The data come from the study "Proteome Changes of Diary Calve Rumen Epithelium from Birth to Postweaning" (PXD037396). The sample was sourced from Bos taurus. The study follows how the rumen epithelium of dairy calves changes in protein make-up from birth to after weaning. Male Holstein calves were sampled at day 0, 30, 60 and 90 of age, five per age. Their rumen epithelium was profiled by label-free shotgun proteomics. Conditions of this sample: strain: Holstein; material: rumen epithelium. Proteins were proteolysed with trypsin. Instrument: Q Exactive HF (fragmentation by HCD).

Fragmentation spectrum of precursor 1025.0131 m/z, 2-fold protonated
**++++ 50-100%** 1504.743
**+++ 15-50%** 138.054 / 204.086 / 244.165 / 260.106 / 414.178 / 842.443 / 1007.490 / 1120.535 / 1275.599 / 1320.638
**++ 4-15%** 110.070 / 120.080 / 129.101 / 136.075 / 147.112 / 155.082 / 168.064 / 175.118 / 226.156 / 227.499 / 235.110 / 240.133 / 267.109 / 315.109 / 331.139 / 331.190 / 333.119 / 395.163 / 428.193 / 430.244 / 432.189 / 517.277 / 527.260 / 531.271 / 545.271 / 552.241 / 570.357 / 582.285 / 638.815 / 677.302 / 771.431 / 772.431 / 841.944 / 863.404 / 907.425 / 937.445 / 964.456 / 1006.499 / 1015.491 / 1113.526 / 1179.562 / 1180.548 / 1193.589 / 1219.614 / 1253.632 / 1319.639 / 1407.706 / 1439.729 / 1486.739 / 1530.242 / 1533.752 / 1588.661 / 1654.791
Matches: {"VC(cam)ATLPSTVGVTSVC(cam)WSPK": 0.99}
Mods: carbamidomethylation on C2 and carbamidomethylation on C15; Calculated monoisotopic mass: 2048.0071 Da; Precursor mass error: +2.2 ppm; Matched intensity: 47%; Protein match: Nuclear pore complex protein Nup214 (NUP214, F1MH31); Taxon: Bos taurus; Observed mass: 2048.012 Da; Order not shown by the fragments: V1-C2, G10-V11, S13-V14, W16-S17
Assignments: 129.101 y1-H2O | 147.112 y1 | 226.156 y2-H2O | 244.165 y2 | 260.106 b2 | 315.109 internal C(cam)AT-H2O | 331.139 b3 | 333.119 internal C(cam)AT | 414.178 b4-H2O | 432.189 b4 | 517.277 y4 | 527.260 b5-H2O | 545.271 b5 | 677.302 y5 | 863.404 y7 | 964.456 y8 | 1120.535 y10 | 1219.614 y11 | 1320.638 y12 | 1407.706 y13 | 1486.739 y14-H2O | 1504.743 y14